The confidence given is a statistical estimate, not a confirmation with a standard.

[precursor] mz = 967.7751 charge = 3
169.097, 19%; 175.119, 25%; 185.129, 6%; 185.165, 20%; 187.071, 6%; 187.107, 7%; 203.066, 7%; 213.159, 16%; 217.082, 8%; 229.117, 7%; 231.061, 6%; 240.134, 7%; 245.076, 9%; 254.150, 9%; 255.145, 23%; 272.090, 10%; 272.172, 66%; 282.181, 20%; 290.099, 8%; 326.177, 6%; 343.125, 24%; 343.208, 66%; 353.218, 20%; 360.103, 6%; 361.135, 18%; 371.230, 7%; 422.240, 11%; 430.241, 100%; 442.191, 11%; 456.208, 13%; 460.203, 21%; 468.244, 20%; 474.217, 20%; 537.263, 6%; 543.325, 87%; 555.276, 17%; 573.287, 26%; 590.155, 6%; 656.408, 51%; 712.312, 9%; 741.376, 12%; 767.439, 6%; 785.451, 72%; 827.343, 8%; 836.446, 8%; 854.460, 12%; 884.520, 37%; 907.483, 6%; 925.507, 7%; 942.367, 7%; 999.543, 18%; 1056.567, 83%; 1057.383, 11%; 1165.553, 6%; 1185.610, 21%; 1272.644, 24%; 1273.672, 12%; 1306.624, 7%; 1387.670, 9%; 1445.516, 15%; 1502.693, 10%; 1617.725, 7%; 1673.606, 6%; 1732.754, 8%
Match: IVSDSAPALADEDDDDSEGDVEILSAPR
Estimated confidence: firm
PTMs: none; Formula: C119H189N31O53; Theoretical neutral mass: 2900.3047 Da; Precursor mass error: -0.4 ppm; Bonds covered: 20 of 27; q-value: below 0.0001; From protein: Transcriptional regulator, MerR family (SPO2496, Q5LQJ3); Position in protein: 137-164; Species: Ruegeria pomeroyi
Interpreted peaks:
169.097,int. AP
175.119,y1
185.129,int. AL
185.165,a2
187.071,int. AD
187.107,int. VS
203.066,int. SD
213.159,b2
217.082,int. SE
229.117,int. VE
231.061,int. DD
240.134,int. APA
245.076,int. DE
255.145,y2-NH3
272.090,int. SDS-H2O
272.172,y2
282.181,b3-H2O
290.099,int. SDS
343.208,y3
353.218,int. APAL
360.103,int. DED
361.135,int. SDSA
430.241,y4
468.244,int. PALAD
543.325,y5
555.276,b6-H2O
573.287,b6
656.408,y6
741.376,b8
767.439,y7-H2O
785.451,y7
836.446,b9-H2O
854.460,b9
884.520,y8
907.483,b10-H2O
999.543,y9
1056.567,y10
1185.610,y11
1272.644,y12
1387.670,y13
1502.693,y14
1617.725,y15
1732.754,y16

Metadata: The study covers Alteromonas macleodii and Ruegeria pomeroyi DSS-3. Sample details: strain: DSS-3; material: cells; medium: glucose + acetate. The protein sample was treated with trypsin for digestion. Acquisition was done on Orbitrap Fusion.